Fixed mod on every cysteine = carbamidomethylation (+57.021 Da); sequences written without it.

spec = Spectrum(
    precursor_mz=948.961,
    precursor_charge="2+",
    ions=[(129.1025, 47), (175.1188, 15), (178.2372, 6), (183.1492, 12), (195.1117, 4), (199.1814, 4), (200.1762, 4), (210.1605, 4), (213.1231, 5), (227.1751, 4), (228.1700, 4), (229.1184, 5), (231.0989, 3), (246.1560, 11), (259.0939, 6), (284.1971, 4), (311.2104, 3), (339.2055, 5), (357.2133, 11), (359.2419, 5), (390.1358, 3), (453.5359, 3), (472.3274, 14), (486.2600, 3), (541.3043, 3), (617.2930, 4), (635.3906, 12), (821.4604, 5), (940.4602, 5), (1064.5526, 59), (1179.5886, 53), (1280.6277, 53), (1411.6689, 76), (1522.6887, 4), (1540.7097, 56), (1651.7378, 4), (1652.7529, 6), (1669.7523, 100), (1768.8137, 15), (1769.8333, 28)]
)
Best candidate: KVEEMTDDGAWYLIAR
Assignment confidence: high
Modifications: none; Theoretical neutral mass: 1895.9087 Da; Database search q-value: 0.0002; Species: Trichoplusia ni; Observed mass: 1895.907 Da
Matched peaks: {"y1": 175.1188, "internal LI-CO": 199.1814, "a2": 200.1762, "b2-H2O": 210.1605, "internal LI": 227.1751, "b2": 228.1700, "internal VE": 229.1184, "internal EE-CO": 231.0989, "y2": 246.1560, "internal EE": 259.0939, "b3-H2O": 339.2055, "b3": 357.2133, "y3": 359.2419, "internal EEM": 390.1358, "y4": 472.3274, "b4": 486.2600, "b5": 617.2930, "y5": 635.3906, "y6": 821.4604, "precursor-NH3++": 940.4602, "y9": 1064.5526, "y10": 1179.5886, "y11": 1280.6277, "y12": 1411.6689, "y13-H2O": 1522.6887, "y13": 1540.7097, "b14": 1651.7378, "y14-NH3": 1652.7529, "y14": 1669.7523, "y15": 1768.8137}

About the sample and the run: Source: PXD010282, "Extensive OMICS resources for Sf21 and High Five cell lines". Organisms in this study: Spodoptera frugiperda and Trichoplusia ni. Sample details: strain: High Five; material: cells; extract: tryptic peptides, high pH reversed-phase prefractionated; method: MaxQuant Andromeda peak list, HCD FTMS. Peptides were produced with trypsin as the protease. Processing: isotope clusters collapsed and converted to charge 1; other peaks left as measured.